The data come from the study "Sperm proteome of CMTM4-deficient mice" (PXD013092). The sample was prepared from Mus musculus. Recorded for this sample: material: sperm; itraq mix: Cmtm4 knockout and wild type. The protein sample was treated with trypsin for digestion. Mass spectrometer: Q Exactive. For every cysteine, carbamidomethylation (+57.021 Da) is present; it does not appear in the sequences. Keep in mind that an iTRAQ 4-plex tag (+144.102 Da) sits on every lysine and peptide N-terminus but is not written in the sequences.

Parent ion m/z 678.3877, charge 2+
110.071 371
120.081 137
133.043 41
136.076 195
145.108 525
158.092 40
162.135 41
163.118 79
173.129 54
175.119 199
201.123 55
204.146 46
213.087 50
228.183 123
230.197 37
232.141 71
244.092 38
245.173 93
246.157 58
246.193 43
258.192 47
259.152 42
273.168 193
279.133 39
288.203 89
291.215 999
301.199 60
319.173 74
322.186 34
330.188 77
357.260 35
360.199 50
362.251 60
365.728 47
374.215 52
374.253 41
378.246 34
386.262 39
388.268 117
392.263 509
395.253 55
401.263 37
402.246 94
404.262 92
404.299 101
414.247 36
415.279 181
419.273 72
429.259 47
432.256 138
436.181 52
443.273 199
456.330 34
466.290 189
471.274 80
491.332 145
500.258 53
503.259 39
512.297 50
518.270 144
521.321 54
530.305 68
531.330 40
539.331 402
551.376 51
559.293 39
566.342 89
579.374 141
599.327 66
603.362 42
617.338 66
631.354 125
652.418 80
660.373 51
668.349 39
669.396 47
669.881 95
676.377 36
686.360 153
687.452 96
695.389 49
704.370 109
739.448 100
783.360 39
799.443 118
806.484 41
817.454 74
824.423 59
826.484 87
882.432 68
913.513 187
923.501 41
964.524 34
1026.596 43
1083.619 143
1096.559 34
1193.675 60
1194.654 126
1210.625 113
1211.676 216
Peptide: QGLSSSIFTK (fairly high)
Elemental formula: C55[13C]6H102N14[15N]2O18
Calculated mass: 1354.7700 Da
Precursor mass error: -6.7 ppm
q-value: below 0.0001
Protein: Alpha-aminoadipic semialdehyde dehydrogenase (Aldh7a1, Q9DBF1)
Residues: 453-462
Species: Mus musculus
Precursor neutral mass: 1354.761 Da
Order taken from the database: none
Matched peaks: immonium F at 120.081, intact tag at 145.108, int LS-CO at 173.129, int LS at 201.123, a(1) at 245.173, b(1) at 273.168, y(1) at 291.215, b(2) at 330.188, y(2)-H2O at 374.253, y(2) at 392.263, a(3) at 415.279, b(3) at 443.273, b(4)-H2O at 512.297, y(3)-H2O at 521.321, b(4) at 530.305, y(3) at 539.331, b(5)-H2O at 599.327, b(5) at 617.338, y(4) at 652.418, parent-NH3^2 at 669.881, a(6) at 676.377, b(6)-H2O at 686.360, b(6) at 704.370, y(5) at 739.448, b(7)-H2O at 799.443, b(7) at 817.454, y(6) at 826.484, y(7) at 913.513, b(8) at 964.524, y(8) at 1026.596, y(9) at 1083.619